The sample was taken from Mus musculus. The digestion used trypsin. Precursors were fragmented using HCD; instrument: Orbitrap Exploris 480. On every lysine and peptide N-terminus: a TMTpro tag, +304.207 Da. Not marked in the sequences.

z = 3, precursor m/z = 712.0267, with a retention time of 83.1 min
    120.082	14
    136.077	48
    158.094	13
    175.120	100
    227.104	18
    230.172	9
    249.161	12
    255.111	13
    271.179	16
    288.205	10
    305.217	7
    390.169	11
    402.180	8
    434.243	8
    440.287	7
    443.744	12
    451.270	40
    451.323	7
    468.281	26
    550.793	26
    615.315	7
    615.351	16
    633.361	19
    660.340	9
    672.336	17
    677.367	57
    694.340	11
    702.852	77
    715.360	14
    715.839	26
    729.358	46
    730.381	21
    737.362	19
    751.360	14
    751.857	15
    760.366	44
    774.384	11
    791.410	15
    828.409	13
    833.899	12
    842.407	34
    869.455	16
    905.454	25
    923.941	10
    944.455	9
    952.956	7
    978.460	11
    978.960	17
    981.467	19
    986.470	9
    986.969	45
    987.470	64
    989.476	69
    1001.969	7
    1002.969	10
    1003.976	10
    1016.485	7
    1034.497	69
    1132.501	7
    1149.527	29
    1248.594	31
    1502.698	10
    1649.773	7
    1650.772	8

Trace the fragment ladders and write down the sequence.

The precursor, m/z 712.0267 with charge state 3+, has neutral mass 2133.058 Da.

The y series goes from the C-terminus, and its starting value is water plus a proton (19.018):
y1 175.120: +156.102 = R
y2 288.205: +113.085 = L/I
y3 451.270: +163.065 = Y
y5 677.367: +226.097 = perhaps E + P (order unknown)
y6 791.410: +114.043 = N
y7 905.454: +114.044 = N
y8 1034.497: +129.043 = E
y9 1149.527: +115.030 = D
y10 1248.594: +99.067 = V
From the last y ion up to MH+: 885.47 = a stretch of undetermined residues

b series, read from the N-terminus, starting from a proton (1.007):
b1 468.281: +467.274 = Y with the terminal +304.21
b2 615.351: +147.070 = F
b3 730.381: +115.030 = D

The complement of y 1248.594 lies 156.10 from b 730.381: R

Putting the steps together: YFDRVDENN<226.097>YLR. This is not a full sequence. Read L as L or I.

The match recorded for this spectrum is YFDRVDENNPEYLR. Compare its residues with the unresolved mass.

Gap 226.097 -> PE (226.095)
The peptide's calculated mass is 2133.045 Da.

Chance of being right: 0.99
Peaks accounted for: 175.120 = y1; 288.205 = y2; 451.270 = y3; 677.367 = y5; 791.410 = y6; 905.454 = y7; 1034.497 = y8; 1149.527 = y9; 1248.594 = y10; 702.852 = y11^2; 760.366 = y12^2; 833.899 = y13^2; 468.281 = b1; 615.351 = b2; 730.381 = b3; 443.744 = b4^2; 550.793 = b6^2; 615.315 = b7^2; 672.336 = b8^2; 729.358 = b9^2; 842.407 = b11^2; 923.941 = b12^2; 158.094 = y1-NH3; 271.179 = y2-NH3; 434.243 = y3-NH3; 660.340 = y5-NH3; 774.384 = y6-NH3; 1016.485 = y8-H2O; 1132.501 = y9-NH3; 694.340 = y11-NH3^2; 1502.698 = y12-NH3; 751.360 = y12-H2O^2; 751.857 = y12-NH3^2; 1649.773 = y13-NH3; 869.455 = b4-NH3; 440.287 = a1; 227.104 = internal PE; 390.169 = internal PEY; 120.082 = imm F; 136.077 = imm Y; 305.217 = whole tag; 1650.772 = y13-NH3 M+1